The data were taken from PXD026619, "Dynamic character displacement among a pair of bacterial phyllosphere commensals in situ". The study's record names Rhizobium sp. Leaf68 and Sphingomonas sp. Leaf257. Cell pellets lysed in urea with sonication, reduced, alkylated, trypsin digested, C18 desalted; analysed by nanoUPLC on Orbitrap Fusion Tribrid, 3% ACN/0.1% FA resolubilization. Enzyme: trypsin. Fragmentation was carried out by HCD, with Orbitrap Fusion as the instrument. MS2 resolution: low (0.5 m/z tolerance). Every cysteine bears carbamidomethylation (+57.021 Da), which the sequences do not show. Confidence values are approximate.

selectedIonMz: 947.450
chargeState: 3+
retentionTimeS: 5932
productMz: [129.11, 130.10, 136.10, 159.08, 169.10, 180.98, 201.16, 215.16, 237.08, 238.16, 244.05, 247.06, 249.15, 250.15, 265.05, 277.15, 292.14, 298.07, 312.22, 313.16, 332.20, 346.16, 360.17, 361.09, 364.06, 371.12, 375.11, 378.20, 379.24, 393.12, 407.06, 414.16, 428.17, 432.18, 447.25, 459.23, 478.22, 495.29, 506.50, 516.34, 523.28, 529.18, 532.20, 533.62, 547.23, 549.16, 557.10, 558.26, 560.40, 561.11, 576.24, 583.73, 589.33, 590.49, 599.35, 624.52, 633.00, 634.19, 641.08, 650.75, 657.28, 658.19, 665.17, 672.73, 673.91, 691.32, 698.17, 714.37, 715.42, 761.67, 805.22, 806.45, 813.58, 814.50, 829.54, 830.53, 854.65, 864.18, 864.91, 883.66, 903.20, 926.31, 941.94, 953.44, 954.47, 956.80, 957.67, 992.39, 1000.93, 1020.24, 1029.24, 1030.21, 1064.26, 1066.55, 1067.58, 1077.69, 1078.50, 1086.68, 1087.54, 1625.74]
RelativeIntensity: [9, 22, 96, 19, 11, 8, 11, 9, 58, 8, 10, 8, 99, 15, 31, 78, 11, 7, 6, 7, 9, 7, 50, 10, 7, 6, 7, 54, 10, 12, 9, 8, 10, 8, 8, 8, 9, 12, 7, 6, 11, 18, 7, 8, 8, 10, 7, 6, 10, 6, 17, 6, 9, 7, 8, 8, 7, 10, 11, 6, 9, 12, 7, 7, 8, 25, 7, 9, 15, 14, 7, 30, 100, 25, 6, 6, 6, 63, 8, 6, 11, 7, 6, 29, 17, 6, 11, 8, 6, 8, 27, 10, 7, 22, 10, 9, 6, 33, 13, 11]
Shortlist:
1. LYTYQDGSWTPVYAELFDDETKAK, near certain, 99%
Calculated mass: 2839.3229 Da; Share of listed intensity explained: 56%; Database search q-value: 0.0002; From protein: phosphomannomutase (SB4_09240, A0A147IUV0); Position in protein: 75-98; Measured neutral mass: 2839.328 Da
Peak assignments: 813.58 is y14(2+), 249.15 is a2, 136.10 is Imm-Y, 277.15 is b2, 864.18 is y15(2+), 378.20 is b3, 360.17 is b3-18, 1086.68 is y19(2+), 806.45 is y7, 953.44 is y8, 1029.24 is y18(2+), 691.32 is y6, 1066.55 is y9, 130.10 is y1-17, 159.08 is Imm-W, 576.24 is y5, 954.47 is y8 isotope, 715.42 is y12(2+), 201.16 is y2-17, 1625.74 is y14, 523.28 is b4-18, 361.09 is b3-18 isotope, 379.24 is b3 isotope, 1067.58 is y9 isotope, 1077.69 is y19-18(2+), 129.11 is y1-18, 447.25 is y4